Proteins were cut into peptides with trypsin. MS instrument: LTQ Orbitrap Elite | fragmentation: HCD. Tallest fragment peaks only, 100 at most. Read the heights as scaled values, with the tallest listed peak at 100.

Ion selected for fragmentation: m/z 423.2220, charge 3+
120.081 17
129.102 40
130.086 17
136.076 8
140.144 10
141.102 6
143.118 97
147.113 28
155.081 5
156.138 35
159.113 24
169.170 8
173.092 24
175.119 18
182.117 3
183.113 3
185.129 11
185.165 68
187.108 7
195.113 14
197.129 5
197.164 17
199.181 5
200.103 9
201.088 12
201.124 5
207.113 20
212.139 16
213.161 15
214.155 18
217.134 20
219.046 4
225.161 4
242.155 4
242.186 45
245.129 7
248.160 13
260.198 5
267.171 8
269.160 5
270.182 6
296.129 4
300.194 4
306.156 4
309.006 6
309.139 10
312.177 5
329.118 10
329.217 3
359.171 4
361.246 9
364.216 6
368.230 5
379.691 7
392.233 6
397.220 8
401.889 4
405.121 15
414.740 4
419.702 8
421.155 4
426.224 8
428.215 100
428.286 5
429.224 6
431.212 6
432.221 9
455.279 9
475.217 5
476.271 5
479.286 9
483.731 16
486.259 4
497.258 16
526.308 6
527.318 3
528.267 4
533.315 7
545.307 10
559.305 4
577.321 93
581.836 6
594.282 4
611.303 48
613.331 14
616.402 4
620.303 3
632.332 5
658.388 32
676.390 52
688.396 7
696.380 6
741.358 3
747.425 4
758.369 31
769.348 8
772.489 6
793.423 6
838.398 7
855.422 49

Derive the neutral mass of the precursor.
1266.644 Da, the result of (m/z minus 1.00728) times 3.

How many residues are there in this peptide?
Length: 11 residues.

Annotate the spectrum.
- y1, 175.119
- y2, 312.177
- y3, 426.224
- y4, 497.258
- y5, 611.303
- y5^2+, 306.156
- y6, 758.369
- y6^2+, 379.691
- y7, 855.422
- y7^2+, 428.215
- b2, 213.161
- y5-NH3, 594.282
- y7-NH3, 838.398
- y7-NH3^2+, 419.702
- y8-H2O^2+, 483.731
- a2, 185.165
- int. PFN, 359.171
- imm. F, 120.081

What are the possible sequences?
VIAEPFNANHR
Certainty: 99%